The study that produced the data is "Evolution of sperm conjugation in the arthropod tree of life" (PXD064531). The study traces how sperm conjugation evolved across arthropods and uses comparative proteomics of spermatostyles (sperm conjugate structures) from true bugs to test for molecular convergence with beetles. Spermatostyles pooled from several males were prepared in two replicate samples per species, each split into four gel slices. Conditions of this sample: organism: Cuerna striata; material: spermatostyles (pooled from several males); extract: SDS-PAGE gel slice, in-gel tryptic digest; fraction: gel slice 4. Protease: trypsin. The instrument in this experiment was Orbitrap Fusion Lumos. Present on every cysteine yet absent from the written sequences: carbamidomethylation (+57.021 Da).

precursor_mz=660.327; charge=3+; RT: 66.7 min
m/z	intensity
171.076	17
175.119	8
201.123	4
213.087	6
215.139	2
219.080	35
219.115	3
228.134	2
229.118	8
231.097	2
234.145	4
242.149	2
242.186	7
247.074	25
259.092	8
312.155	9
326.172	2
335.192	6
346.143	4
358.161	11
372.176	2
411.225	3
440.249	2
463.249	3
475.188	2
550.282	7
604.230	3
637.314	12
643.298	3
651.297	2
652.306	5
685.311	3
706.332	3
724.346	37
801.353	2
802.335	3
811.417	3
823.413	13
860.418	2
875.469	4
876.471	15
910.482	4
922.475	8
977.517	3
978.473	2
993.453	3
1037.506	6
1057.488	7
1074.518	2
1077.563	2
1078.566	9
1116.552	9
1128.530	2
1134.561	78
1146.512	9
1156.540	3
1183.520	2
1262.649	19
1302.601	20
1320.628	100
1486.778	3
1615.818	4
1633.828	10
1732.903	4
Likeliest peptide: DMVEELKPDVVSSSQTSK (0.99)
Mods: none | Formula: C82H139N21O33S | Theoretical neutral mass: 1977.9565 Da | Matched intensity: 60% | Bond coverage: 15 of 17 | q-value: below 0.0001 | Precursor neutral mass: 1977.959 Da | Residues whose order the peaks leave open: D1-M2, S17-K18
Explained peaks:
ion	m/z
y11	1134.561
y7	724.346
a2	219.080
b2	247.074
y12	1262.649
y8	823.413
y6	637.314
VEE internal	358.161
y15	1633.828
PDV internal	312.155
y11-H2O	1116.552
VE internal	229.118
EE internal	259.092
y9	922.475
y5	550.282
b9	1057.488
LK internal	242.186
PD internal	213.087
y10	1037.506
y3	335.192
y16	1732.903
b3	346.143
y2	234.145
VE-CO internal	201.123
y15-H2O	1615.818
y7-H2O	706.332
y4	463.249
b5	604.230
PDVV internal	411.225
y14-H2O	1486.778
KPDV internal	440.249
EEL internal	372.176
b4	475.188
EE-CO internal	231.097